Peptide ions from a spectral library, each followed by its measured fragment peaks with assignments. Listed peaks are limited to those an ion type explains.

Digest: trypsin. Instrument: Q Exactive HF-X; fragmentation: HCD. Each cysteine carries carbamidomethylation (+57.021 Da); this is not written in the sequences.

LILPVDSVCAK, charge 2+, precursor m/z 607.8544
```text
* 227.18,100 <b2>
* 875.44,92 <y8>
* 199.18,76 <a2>
* 438.22,55 <y8 2+>
* 679.32,48 <y6>
* 494.77,21 <y9 2+>
* 988.52,20 <y9>
* 778.39,18 <y7>
* 564.29,18 <y5>
* 169.14,17 <PV-CO internal>
* 129.10,17 <y1-H2O>
* 201.13,11 <y2-NH3>
* 197.13,11 <PV internal>
* 147.11,10 <y1>
* 378.19,9 <y3>
* 340.26,6 <b3>
* 857.43,5 <y8-H2O>
* 477.26,5 <y4>
* 130.09,4 <y1-NH3>
```
Posterior probability: 0.99

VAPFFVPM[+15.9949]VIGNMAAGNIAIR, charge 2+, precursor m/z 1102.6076
```text
* 1543.83,100 <y15>
* 392.20,80 <PFF internal>
* 491.27,53 <PFFV internal>
* 562.31,52 <b5>
* 772.42,52 <y15 2+>
* 661.38,50 <b6>
* 1087.57,34 <y11>
* 1200.67,22 <y12>
* 534.31,20 <a5>
* 175.12,17 <y1>
* 785.47,15 <y8>
* 633.38,15 <a6>
* 344.17,13 <VPM[+15.9949] internal>
* 415.24,13 <b4>
* 1017.54,12 <y19 2+>
* 268.17,12 <b3>
* 359.24,11 <y3>
* 120.08,11 <Imm-F>
* 643.40,11 <y6>
```
Posterior probability: 0.99

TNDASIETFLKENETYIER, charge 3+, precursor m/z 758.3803
```text
* 936.49,100 <y15 2+>
* 1029.52,96 <y17 2+>
* 216.10,86 <b2>
* 331.13,80 <b3>
* 836.43,62 <y13 2+>
* 972.00,58 <y16 2+>
* 1053.50,56 <y8>
* 136.08,49 <Imm-Y>
* 1181.60,46 <y9>
* 892.97,45 <y14 2+>
* 771.90,43 <y12 2+>
* 924.45,28 <y7>
* 681.37,25 <y5>
* 314.10,25 <b3-NH3>
* 175.12,24 <y1>
* 591.30,22 <y9 2+>
* 1294.68,22 <y10>
* 827.42,21 <y13-H2O 2+>
* 199.07,18 <b2-NH3>
* 230.08,17 <ND internal>
* 385.14,17 <b4-NH3>
* 402.17,17 <b4>
* 721.38,17 <y11 2+>
* 580.32,16 <y4>
* 188.11,15 <a2>
* 1086.54,15 <y18 2+>
* 313.12,15 <b3-H2O>
```
Posterior probability: 0.99